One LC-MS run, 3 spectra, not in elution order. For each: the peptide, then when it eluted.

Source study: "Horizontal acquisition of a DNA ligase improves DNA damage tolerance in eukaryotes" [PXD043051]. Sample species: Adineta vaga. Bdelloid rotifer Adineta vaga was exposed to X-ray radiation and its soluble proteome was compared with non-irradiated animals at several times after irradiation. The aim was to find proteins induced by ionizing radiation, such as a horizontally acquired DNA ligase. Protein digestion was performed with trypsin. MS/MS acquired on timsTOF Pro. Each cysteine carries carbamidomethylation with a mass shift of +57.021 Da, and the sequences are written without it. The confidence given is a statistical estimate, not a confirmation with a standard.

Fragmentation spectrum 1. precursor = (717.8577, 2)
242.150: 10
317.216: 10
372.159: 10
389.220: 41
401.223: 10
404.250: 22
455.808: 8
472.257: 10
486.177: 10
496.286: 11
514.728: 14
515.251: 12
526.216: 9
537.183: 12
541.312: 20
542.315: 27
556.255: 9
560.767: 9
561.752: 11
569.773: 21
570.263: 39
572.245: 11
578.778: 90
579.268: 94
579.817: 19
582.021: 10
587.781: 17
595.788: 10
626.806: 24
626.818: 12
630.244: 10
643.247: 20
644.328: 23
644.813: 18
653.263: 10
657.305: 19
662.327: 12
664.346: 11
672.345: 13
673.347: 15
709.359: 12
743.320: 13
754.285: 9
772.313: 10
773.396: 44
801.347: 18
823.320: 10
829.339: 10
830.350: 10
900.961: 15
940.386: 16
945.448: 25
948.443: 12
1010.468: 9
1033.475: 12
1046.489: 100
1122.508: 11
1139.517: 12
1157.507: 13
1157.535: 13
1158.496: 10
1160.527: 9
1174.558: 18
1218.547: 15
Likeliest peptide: FLQTGDTMHSVAK 99%
Ion assignments: 242.150 internal LQ | 317.216 y3 | 389.220 b3 | 404.250 y4 | 472.257 b4-H2O | 541.312 y5 | 578.778 y11-H2O 2+ | 579.268 y11-NH3 2+ | 587.781 y11 2+ | 644.328 y12 2+ | 644.813 b12 2+ | 662.327 b6 | 672.345 y6 | 773.396 y7 | 945.448 y9 | 1046.489 y10 | 1157.535 y11-NH3 | 1174.558 y11
Elution time: 27.7 minutes

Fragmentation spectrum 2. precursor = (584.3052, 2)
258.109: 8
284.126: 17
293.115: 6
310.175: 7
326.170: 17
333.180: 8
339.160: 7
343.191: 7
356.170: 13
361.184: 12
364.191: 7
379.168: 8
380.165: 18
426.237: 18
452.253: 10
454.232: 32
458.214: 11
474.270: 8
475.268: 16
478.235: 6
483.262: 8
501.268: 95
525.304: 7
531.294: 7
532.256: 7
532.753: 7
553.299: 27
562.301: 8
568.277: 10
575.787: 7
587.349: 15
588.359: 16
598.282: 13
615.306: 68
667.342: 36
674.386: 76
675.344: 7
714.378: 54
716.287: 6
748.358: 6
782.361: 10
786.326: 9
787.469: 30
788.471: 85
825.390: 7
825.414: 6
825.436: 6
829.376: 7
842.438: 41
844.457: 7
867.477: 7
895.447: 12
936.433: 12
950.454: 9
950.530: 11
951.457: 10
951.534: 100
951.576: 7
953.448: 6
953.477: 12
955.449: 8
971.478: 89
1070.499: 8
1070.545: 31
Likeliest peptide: PVEQVNPADAK 99%
Ion assignments: 258.109 internal EQ | 284.126 internal PAD | 326.170 b3 | 333.180 y3 | 426.237 a4 | 454.232 b4 | 483.262 y5-H2O | 501.268 y5 | 525.304 a5 | 553.299 b5 | 575.787 precursor-NH3 2+ | 598.282 y6-NH3 | 615.306 y6 | 667.342 b6 | 714.378 y7 | 825.414 y8-NH3 | 842.438 y8 | 950.454 b9 | 951.457 b9 isotope | 953.477 y9-H2O | 971.478 y9 | 1070.545 y10
Elution time: 51.1 minutes

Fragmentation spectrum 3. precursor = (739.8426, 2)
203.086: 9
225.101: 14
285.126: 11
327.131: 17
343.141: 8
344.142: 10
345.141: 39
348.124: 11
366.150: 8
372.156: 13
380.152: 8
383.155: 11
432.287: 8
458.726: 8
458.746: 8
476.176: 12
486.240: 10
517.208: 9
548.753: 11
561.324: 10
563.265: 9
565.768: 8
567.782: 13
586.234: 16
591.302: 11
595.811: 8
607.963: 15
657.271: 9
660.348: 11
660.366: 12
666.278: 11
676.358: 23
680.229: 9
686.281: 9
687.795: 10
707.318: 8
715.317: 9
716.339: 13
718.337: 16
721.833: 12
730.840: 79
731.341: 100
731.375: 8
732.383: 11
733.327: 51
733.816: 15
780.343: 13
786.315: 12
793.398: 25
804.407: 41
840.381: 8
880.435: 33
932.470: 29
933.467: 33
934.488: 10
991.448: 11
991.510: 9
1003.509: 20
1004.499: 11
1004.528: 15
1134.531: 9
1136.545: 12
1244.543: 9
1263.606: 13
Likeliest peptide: QSEMAQQDETIAK 99%
Ion assignments: 203.086 internal MA | 327.131 b3-H2O | 345.141 b3 | 348.124 internal SEM | 432.287 y4 | 476.176 b4 | 561.324 y5 | 567.782 y10 2+ | 657.271 b6-H2O | 676.358 y6 | 730.840 precursor-H2O 2+ | 731.341 precursor-NH3 2+ | 786.315 b7-NH3 | 804.407 y7 | 932.470 y8 | 933.467 y8 isotope | 1003.509 y9 | 1134.531 y10 | 1263.606 y11
Elution time: 19.2 minutes